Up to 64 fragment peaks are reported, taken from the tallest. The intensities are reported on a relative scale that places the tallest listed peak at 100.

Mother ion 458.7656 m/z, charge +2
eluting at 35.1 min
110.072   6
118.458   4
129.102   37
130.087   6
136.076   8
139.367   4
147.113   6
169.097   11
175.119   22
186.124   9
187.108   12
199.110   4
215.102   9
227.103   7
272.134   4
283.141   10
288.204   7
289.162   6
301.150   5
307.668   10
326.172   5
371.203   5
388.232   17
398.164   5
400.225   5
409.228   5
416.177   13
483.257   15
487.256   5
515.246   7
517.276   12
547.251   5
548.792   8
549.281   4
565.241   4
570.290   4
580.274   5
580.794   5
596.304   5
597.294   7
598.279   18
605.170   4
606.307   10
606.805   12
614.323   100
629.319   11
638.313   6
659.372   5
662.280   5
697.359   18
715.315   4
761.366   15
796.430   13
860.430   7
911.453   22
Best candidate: unidentified
Observed mass: 915.517 Da

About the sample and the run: Material from Mus musculus was analysed. The protease here was trypsin. The spectra come from Orbitrap Exploris 480, and fragmentation was by HCD.